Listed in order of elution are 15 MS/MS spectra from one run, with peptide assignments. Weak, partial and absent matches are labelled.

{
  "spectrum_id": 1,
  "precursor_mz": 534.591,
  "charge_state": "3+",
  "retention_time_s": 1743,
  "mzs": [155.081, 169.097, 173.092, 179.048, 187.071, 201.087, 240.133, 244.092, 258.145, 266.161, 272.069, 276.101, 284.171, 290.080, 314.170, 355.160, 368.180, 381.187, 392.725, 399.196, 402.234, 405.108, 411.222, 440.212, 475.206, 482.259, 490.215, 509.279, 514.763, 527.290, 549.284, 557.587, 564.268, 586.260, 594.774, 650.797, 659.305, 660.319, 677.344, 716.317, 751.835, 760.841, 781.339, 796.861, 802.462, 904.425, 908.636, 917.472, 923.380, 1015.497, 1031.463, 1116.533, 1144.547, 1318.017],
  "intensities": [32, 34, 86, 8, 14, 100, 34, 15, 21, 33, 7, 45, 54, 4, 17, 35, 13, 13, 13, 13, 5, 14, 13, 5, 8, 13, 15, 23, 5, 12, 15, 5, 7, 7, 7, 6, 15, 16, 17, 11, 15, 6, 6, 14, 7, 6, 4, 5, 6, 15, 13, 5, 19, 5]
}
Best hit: unknown

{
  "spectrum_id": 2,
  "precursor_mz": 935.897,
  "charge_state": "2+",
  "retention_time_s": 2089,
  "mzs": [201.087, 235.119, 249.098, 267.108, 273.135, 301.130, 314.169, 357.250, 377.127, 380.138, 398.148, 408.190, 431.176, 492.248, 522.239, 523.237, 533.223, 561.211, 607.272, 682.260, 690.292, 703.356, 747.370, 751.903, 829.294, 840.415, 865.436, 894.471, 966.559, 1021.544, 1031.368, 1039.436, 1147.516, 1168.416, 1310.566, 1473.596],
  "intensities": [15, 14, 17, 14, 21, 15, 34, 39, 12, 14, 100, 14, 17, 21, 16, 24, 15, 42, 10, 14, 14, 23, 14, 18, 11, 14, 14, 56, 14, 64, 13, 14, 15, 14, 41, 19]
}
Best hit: MEHYYC[Carbamidomethyl]FHGHQFSK
Estimated probability: 85%
Not ruled out: none
Chemical formula: C85H111N23O22S2; Calculated monoisotopic mass: 1869.7715 Da; Cleavages seen: 5 of 13
Explained peaks: 703.36 y6+; 840.42 y7+; 1147.52 y9+; 1310.57 y10+; 398.15 b3+; 561.21 b4+; 1031.37 b7+; 1168.42 b8+; 492.25 y4-NH3+; 380.14 b3-H2O+

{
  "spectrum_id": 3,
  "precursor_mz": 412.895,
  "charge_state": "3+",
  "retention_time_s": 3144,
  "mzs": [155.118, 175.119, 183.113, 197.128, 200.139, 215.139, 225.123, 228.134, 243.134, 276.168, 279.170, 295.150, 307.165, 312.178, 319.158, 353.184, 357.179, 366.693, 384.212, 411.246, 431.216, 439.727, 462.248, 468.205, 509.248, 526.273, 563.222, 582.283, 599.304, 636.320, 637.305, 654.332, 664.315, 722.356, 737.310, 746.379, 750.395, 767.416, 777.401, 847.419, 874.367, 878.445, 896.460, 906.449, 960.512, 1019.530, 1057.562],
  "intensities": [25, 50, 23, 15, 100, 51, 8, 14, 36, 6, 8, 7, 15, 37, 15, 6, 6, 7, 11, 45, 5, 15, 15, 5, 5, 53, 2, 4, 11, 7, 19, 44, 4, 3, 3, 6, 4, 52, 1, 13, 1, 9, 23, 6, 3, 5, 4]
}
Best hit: NIIELQDVHR
Estimated probability: 99%
Not ruled out: none
Chemical formula: C53H89N17O17; Calculated monoisotopic mass: 1235.6622 Da; Cleavages seen: 8 of 9
Explained peaks: 175.12 y1+; 312.18 y2+; 411.25 y3+; 526.27 y4+; 654.33 y5+; 767.42 y6+; 384.21 y6++; 896.46 y7+; 228.13 b2+; 295.15 y2-NH3+; 509.25 y4-NH3+; 636.32 y5-H2O+; 637.31 y5-NH3+; 319.16 y5-NH3++; 750.40 y6-NH3+; 878.45 y7-H2O+; 439.73 y7-H2O++; 200.14 a2+; 215.14 internal IE-CO; 225.12 internal IE-H2O; 243.13 internal IE; 357.18 internal LQD

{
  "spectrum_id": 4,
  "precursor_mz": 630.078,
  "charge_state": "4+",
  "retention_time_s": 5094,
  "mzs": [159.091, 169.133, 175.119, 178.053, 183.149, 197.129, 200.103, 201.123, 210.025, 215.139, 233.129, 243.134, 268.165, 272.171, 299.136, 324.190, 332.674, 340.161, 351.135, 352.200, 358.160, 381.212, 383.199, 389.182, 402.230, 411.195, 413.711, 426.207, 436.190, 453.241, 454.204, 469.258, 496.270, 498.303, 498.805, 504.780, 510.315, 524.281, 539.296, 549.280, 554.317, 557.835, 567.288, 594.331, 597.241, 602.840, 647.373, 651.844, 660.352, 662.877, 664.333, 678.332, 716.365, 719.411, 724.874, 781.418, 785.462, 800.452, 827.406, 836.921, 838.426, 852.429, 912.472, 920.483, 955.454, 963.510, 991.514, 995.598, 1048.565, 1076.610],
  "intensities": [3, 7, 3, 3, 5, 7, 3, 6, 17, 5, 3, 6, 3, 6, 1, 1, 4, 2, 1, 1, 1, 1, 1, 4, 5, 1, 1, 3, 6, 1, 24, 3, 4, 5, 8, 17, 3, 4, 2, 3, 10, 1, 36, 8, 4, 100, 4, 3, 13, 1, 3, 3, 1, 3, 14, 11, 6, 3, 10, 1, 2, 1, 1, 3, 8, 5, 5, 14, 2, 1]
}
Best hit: QTHSVHHQNKVHYVHQRPQR picked at isotope +1
Estimated probability: 35%
Not ruled out: none
Explained peaks: 175.12 y1+; 660.35 y10++; 781.42 y12++; 454.20 b4+; 827.41 b7+; 955.45 b8+; 383.20 y3-NH3+; 539.30 y4-NH3+; 651.84 y10-NH3++; 436.19 b4-H2O+; 426.21 a4+

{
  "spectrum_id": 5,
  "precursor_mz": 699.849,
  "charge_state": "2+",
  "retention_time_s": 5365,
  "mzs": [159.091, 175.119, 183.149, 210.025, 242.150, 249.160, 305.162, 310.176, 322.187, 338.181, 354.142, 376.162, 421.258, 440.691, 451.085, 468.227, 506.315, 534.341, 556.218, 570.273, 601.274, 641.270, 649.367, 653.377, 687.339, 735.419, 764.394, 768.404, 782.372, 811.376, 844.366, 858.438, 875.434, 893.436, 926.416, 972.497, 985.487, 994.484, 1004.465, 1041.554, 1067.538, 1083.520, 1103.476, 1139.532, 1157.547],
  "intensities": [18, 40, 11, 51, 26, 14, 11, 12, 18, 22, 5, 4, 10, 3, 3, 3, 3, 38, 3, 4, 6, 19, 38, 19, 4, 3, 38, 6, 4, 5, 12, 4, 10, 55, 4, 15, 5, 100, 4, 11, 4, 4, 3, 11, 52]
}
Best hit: AGLYTEDDLVFR
Estimated probability: 99%
Not ruled out: none
Chemical formula: C63H95N15O21; Calculated monoisotopic mass: 1397.6827 Da; Cleavages seen: 9 of 11
Explained peaks: 175.12 y1+; 322.19 y2+; 421.26 y3+; 534.34 y4+; 649.37 y5+; 764.39 y6+; 893.44 y7+; 994.48 y8+; 1157.55 y9+; 242.15 b3+; 305.16 y2-NH3+; 875.43 y7-H2O+; 1139.53 y9-H2O+; 570.27 y9-H2O++

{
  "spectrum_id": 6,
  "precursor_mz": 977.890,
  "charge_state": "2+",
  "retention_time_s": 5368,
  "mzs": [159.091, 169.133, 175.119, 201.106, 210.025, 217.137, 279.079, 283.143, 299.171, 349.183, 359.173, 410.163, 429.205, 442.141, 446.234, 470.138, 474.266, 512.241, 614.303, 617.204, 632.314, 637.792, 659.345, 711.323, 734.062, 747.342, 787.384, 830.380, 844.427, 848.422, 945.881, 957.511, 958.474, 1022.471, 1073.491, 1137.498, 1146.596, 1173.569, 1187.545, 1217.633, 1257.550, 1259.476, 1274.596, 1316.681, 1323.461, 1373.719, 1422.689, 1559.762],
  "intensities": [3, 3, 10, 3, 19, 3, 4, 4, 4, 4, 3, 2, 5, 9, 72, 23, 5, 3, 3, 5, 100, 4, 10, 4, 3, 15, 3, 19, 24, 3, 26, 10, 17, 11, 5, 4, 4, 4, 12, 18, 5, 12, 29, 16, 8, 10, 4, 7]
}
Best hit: C[Pyro-carbamidomethyl]YYFSNDKM[Oxidation]DWPSSR
Estimated probability: 70%
Not ruled out: none
Explained peaks: 175.12 y1+; 349.18 y3+; 446.23 y4+; 632.31 y5+; 747.34 y6+; 1022.47 y8+; 1137.50 y9+; 470.14 b3+; 617.20 b4+; 1323.46 b10+; 429.21 y4-NH3+; 614.30 y5-H2O+; 830.38 y7-CH4SO+; 958.47 y8-CH4SO+; 1187.55 y10-CH4SO+; 279.08 a2+; 442.14 a3+; 159.09 W immonium

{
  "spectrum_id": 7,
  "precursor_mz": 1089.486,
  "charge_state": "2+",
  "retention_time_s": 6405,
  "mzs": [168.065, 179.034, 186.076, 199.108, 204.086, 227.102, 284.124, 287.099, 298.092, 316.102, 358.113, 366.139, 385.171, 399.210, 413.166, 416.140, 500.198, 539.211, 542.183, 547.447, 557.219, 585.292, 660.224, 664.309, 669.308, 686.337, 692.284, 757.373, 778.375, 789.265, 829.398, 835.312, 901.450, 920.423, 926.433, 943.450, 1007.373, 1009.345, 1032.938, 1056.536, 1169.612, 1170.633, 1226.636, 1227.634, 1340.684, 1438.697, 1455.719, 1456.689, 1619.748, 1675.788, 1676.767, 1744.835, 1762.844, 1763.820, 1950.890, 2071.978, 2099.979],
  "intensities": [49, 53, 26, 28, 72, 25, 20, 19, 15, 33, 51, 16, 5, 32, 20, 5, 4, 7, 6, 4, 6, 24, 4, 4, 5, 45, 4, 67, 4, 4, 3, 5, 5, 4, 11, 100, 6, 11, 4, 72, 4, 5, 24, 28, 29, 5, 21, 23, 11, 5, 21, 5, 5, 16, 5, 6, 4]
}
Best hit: [Carbamyl]-DAGESGYDNGIIWATWHSR
Estimated probability: 80%
Not ruled out: none
Explained peaks: 399.21 y3+; 585.29 y4+; 686.34 y5+; 757.37 y6+; 943.45 y7+; 1056.54 y8+; 1169.61 y9+; 1226.64 y10+; 1340.68 y11+; 1455.72 y12+; 1675.79 y14+; 1762.84 y15+; 287.10 b3+; 416.14 b4+; 1009.35 b10+; 669.31 y5-NH3+; 926.43 y7-NH3+; 1438.70 y12-NH3+; 829.40 y14-H2O++; 1744.84 y15-H2O+; 542.18 b6-H2O+; 1227.63 y10+ M+1

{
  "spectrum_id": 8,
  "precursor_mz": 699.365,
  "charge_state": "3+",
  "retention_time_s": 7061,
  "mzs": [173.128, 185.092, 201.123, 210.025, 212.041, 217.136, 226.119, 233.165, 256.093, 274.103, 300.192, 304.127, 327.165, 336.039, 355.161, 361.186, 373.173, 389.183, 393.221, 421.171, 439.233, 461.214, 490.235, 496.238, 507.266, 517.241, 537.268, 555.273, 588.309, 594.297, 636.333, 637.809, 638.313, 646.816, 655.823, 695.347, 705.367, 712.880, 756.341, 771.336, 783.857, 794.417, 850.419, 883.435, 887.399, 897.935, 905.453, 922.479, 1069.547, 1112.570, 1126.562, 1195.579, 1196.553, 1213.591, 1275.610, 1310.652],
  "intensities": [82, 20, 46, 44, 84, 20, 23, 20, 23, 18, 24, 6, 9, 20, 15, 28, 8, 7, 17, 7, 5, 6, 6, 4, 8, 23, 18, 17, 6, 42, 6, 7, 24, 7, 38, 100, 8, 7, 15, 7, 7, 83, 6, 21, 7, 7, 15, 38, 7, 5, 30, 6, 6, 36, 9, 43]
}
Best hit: GDTVSLVLPSGFQVTSNAFR picked at isotope +1
Estimated probability: 99%
Not ruled out: none
Chemical formula: C93H147N25O30; Calculated monoisotopic mass: 2094.0746 Da; Cleavages seen: 12 of 19
Explained peaks: 393.22 y3+; 507.27 y4+; 594.30 y5+; 695.35 y6+; 794.42 y7+; 922.48 y8+; 1069.55 y9+; 1126.56 y10+; 1213.59 y11+; 1310.65 y12+; 655.82 y12++; 274.10 b3+; 373.17 b4+; 490.24 y4-NH3+; 905.45 y8-NH3+; 1195.58 y11-H2O+; 1196.55 y11-NH3+; 646.82 y12-H2O++; 256.09 b3-H2O+; 355.16 b4-H2O+; 555.27 b6-H2O+; 173.13 internal TV-CO; 185.09 internal PS; 201.12 internal TV; 300.19 internal VSL; 389.18 internal PSGF; 517.24 internal PSGFQ

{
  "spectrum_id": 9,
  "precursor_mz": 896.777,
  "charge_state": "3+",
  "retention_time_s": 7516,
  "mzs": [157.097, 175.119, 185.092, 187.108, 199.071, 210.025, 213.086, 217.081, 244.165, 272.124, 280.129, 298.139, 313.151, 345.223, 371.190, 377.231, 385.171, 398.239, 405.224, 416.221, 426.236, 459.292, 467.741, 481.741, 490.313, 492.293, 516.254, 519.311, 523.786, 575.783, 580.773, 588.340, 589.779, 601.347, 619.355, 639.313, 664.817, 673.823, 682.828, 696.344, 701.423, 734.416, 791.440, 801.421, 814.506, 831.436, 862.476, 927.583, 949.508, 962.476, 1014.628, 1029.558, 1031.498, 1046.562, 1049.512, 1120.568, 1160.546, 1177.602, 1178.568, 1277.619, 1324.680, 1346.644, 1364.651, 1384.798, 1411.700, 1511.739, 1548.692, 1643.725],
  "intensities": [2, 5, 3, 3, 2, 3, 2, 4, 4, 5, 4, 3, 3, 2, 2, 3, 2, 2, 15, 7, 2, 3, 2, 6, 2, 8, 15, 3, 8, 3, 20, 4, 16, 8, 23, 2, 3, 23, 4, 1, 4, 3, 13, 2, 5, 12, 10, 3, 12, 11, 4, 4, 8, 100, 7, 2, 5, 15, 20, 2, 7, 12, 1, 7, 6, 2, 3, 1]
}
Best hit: none found

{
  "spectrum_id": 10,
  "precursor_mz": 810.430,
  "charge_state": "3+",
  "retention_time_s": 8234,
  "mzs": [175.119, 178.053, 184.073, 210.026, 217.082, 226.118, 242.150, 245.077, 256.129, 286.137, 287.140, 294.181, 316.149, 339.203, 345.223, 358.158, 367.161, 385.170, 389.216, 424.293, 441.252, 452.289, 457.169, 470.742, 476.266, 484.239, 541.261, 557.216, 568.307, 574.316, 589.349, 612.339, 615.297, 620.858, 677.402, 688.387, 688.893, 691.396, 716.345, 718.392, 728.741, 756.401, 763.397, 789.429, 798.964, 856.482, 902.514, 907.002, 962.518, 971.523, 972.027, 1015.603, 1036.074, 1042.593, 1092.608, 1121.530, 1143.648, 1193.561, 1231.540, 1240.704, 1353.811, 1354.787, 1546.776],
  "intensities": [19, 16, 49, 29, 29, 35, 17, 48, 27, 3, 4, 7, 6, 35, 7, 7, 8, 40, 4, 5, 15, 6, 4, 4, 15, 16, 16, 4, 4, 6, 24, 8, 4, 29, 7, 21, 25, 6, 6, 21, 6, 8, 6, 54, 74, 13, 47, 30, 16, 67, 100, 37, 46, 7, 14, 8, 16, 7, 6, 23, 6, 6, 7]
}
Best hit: DELKETDSRIPQLIAEIMGLR picked at isotope +2
Estimated probability: 90%
Not ruled out: none
Chemical formula: C104H179N29O35S; Calculated monoisotopic mass: 2426.2839 Da; Cleavages seen: 17 of 20
Explained peaks: 175.12 y1+; 345.22 y3+; 476.27 y4+; 589.35 y5+; 718.39 y6+; 789.43 y7+; 902.51 y8+; 1015.60 y9+; 1143.65 y10+; 1240.70 y11+; 620.86 y11++; 1353.81 y12+; 677.40 y12++; 798.96 y14++; 856.48 y15++; 907.00 y16++; 971.52 y17++; 245.08 b2+; 358.16 b3+; 615.30 b5+; 716.35 b6+; 763.40 b13++; 612.34 y11-NH3++; 962.52 y17-H2O++; 217.08 a2+; 226.12 internal PQ; 242.15 internal QL; 339.20 internal IPQ; 452.29 internal IPQL; 972.03 y17++ M+1

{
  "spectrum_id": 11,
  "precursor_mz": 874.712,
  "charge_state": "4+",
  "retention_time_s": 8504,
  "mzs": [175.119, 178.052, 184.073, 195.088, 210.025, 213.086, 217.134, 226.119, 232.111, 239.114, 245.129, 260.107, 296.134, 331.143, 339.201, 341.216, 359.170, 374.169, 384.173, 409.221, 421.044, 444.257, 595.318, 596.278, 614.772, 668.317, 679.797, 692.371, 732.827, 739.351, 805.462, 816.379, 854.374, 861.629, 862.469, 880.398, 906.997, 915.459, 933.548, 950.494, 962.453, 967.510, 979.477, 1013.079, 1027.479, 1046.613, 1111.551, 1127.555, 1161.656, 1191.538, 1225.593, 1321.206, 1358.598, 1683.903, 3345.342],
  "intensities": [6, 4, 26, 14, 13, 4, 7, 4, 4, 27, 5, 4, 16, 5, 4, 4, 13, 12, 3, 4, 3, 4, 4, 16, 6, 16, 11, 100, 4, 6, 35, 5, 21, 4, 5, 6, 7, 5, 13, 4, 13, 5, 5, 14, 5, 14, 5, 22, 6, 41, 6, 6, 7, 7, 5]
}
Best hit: THGIC[Carbamidomethyl]VADPFEMIVLKDFFIDLKLPYSAVR picked at isotope +1
Estimated probability: 90%
Not ruled out: none
Chemical formula: C163H252N38O43S2; Calculated monoisotopic mass: 3493.8142 Da; Cleavages seen: 14 of 29
Explained peaks: 175.12 y1+; 595.32 y5+; 692.37 y6+; 805.46 y7+; 933.55 y8+; 1161.66 y10+; 1683.90 y14+; 1321.21 y22++; 239.11 b2+; 296.13 b3+; 409.22 b4+; 668.32 b6+; 739.35 b7+; 854.37 b8+; 1358.60 b12+; 679.80 b12++; 967.51 b25+++; 195.09 internal HG; 213.09 internal DP; 217.13 internal PF-CO; 232.11 internal C[Carbamidomethyl]V-CO; 245.13 internal PF; 260.11 internal C[Carbamidomethyl]V; 331.14 internal GIC[Carbamidomethyl]; 374.17 internal PFE

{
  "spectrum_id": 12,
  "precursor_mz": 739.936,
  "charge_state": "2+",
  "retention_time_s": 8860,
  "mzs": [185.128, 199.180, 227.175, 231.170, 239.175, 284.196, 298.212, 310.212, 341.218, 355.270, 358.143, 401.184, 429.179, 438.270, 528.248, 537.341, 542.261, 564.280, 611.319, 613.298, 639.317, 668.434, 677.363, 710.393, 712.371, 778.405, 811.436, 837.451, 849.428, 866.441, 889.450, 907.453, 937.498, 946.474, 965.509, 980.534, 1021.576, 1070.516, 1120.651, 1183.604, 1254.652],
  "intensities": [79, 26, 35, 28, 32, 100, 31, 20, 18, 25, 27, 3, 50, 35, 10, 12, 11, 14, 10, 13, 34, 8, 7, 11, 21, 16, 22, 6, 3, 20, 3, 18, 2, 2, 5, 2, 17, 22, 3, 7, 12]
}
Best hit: LAVVPEMAPLVQVL
Estimated probability: 85%
Not ruled out: none
Chemical formula: C69H119N15O18S; Calculated monoisotopic mass: 1477.8578 Da; Cleavages seen: 6 of 13
Explained peaks: 231.17 y2+; 668.43 y6+; 185.13 b2+; 284.20 b3+; 811.44 b8+; 1021.58 b10+; 1120.65 b11+; 341.22 y3-H2O+; 310.21 internal PLV; 358.14 internal PEM; 429.18 internal PEMA; 438.27 internal PLVQ; 537.34 internal PLVQV; 639.32 internal PEMAPL

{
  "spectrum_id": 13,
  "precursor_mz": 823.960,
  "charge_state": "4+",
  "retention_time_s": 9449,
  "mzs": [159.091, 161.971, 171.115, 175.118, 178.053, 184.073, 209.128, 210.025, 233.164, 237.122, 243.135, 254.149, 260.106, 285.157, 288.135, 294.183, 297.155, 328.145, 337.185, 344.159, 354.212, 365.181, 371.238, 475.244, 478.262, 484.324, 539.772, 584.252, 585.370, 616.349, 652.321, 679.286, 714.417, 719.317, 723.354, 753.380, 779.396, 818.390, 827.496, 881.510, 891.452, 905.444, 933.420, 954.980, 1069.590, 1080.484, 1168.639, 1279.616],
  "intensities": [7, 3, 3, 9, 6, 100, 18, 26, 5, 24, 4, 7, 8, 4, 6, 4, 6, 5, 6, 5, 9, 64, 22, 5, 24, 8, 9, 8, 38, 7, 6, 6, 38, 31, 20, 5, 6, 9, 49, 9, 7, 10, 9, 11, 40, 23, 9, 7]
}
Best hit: FLLNQQIC[Carbamidomethyl]PAM[Oxidation]NHAGLVLINSLLETIPVR picked at isotope +2
Estimated probability: 70%
Not ruled out: FLLNQQIC[Carbamidomethyl]PAM[Oxidation]N[Deamidated]HAGLVLINSLLETIPVR picked at isotope +1 5%; FLLNQQIC[Carbamidomethyl]PAMNH[Oxidation]AGLVLINSLLETIPVR picked at isotope +2 5%
Explained peaks, assuming the first: 175.12 y1+; 371.24 y3+; 484.32 y4+; 585.37 y5+; 714.42 y6+; 827.50 y7+; 616.35 b5+; 354.21 y3-NH3+; 233.16 a2+

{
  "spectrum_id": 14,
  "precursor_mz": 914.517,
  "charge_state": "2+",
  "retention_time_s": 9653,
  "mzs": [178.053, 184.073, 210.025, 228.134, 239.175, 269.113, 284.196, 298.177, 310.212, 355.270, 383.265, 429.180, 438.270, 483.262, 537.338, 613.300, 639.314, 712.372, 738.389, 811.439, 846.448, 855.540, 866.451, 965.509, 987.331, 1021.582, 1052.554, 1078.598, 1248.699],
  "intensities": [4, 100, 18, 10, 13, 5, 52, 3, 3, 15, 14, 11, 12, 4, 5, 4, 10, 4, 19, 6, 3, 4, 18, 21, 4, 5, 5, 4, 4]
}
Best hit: LAVVPEMAPLVQVLVYS
Estimated probability: 90%
Not ruled out: none
Chemical formula: C86H142N18O23S; Calculated monoisotopic mass: 1827.0216 Da; Cleavages seen: 6 of 16
Explained peaks: 269.11 y2+; 284.20 b3+; 383.27 b4+; 811.44 b8+; 1021.58 b10+; 1248.70 b12+; 355.27 a4+; 310.21 internal PLV; 429.18 internal PEMA; 438.27 internal PLVQ; 537.34 internal PLVQV; 639.31 internal PEMAPL

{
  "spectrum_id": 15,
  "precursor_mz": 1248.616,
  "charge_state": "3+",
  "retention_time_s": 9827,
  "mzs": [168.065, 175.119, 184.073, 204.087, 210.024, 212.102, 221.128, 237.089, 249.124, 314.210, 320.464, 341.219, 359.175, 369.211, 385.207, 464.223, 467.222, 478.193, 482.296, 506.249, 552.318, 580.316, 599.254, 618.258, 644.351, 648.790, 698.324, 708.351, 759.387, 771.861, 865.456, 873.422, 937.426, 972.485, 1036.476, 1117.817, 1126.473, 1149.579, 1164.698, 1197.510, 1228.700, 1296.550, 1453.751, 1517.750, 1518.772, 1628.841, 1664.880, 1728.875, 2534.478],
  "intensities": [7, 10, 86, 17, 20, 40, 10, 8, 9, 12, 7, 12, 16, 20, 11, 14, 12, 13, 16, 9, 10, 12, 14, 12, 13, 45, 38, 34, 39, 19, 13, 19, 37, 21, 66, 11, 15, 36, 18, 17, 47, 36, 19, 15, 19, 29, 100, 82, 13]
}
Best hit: TFDNSAFEVDAVVFAMGLVPNPSALLVNDMLAM[Oxidation]AR picked at isotope +2
Estimated probability: 85%
Not ruled out: none
Chemical formula: C166H261N41O51S3; Calculated monoisotopic mass: 3740.8252 Da; Cleavages seen: 13 of 34
Explained peaks: 175.12 y1+; 464.22 y4+; 708.35 y6+; 937.43 y8+; 1036.48 y9+; 1149.58 y10+; 759.39 y14++; 1728.88 y16+; 249.12 b2+; 478.19 b4+; 1126.47 b10+; 1197.51 b11+; 1296.55 b12+; 644.35 y6-CH4SO+; 873.42 y8-CH4SO+; 972.49 y9-CH4SO+; 1664.88 y16-CH4SO+; 618.26 b6-H2O+; 221.13 a2+; 369.21 internal PSAL; 385.21 internal VDAV; 467.22 internal PNPSA; 482.30 internal PSALL

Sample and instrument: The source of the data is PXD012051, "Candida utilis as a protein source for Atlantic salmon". The material is from Salmo salar. Digestion of the proteins employed trypsin. MS used: Q Exactive.